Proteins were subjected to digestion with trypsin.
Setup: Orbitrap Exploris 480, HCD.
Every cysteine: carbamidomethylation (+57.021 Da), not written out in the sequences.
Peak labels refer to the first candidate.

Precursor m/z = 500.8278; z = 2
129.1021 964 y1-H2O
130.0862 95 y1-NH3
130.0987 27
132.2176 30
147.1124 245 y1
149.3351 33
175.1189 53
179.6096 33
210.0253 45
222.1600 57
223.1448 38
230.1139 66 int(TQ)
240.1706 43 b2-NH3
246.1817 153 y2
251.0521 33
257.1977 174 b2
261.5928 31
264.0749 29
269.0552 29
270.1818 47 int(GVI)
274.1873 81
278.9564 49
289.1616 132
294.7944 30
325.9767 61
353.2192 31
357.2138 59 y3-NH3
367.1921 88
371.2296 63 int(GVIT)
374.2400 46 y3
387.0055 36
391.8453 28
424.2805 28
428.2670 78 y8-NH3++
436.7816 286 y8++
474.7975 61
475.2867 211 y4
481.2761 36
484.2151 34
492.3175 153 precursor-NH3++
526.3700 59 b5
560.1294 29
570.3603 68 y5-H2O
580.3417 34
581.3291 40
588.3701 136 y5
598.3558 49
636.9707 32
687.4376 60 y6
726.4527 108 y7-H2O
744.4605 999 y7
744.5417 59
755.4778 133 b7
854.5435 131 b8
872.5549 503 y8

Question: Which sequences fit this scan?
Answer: KKGVITQVK
Chance of being right: 0.99

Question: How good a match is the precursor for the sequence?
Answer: -3.0 ppm, based on a calculated m/z of 500.8293.